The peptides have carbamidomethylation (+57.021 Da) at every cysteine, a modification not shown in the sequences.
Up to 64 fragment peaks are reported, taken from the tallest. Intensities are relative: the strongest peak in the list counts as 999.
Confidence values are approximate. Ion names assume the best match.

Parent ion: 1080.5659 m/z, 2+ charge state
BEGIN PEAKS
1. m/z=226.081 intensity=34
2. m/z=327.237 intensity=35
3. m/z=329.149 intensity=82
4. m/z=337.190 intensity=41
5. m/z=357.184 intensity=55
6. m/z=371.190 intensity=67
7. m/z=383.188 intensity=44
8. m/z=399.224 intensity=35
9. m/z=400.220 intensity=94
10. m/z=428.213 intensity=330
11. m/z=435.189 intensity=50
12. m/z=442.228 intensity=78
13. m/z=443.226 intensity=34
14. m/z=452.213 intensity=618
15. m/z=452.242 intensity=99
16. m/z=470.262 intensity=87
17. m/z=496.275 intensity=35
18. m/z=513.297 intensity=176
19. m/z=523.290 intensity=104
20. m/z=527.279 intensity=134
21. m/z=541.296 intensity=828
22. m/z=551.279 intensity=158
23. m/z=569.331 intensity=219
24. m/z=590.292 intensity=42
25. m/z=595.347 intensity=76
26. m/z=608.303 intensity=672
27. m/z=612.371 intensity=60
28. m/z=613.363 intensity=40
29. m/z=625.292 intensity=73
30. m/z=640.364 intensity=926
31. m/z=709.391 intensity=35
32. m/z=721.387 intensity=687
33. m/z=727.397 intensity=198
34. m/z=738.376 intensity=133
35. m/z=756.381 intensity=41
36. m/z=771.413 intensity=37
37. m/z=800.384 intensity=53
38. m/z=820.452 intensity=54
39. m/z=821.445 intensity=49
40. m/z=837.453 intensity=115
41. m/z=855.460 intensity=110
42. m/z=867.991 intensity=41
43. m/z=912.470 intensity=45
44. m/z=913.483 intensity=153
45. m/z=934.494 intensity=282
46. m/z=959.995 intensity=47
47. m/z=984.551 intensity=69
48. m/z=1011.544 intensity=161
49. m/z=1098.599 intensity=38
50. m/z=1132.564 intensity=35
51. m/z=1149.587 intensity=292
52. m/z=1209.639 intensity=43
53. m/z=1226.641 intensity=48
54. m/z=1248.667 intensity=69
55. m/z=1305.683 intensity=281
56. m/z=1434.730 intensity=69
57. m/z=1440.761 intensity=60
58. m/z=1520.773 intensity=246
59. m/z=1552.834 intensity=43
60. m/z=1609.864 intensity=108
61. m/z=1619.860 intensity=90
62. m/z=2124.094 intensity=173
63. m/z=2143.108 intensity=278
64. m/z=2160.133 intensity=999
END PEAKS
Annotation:
- y2, 337.190
- b4, 357.184
- ADAL internal, 371.190
- DALV internal, 399.224
- a5, 400.220
- b5, 428.213
- y3-NH3, 435.189
- y3, 452.213
- b6-H2O, 523.290
- b6, 541.296
- y4, 551.279
- y5-H2O, 590.292
- y5, 608.303
- a7, 612.371
- b7, 640.364
- b8-H2O, 709.391
- y6, 721.387
- b8, 727.397
- y7, 820.452
- b9-H2O, 837.453
- b9, 855.460
- b10, 912.470
- y8, 934.494
- y18++, 959.995
- b11, 1011.544
- b12, 1098.599
- y10-NH3, 1132.564
- y10, 1149.587
- b13, 1226.641
- y11, 1248.667
- y12, 1305.683
- y14, 1520.773
- b16, 1552.834
- b17, 1609.864
- y15, 1619.860
- parent, 2160.133
Top candidate: AVADALVSQGVSQNVLGVDW[Trp->Kynurenin]K
Estimated confidence: medium
Alternatives: nothing close
Measured neutral mass: 2159.117 Da

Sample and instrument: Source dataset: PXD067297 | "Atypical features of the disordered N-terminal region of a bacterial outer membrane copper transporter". The sample material stems from Caulobacter vibrioides NA1000. Experimental condition: strain: NA1000; medium: PYE. The protease here was trypsin. Instrument used: timsTOF Pro.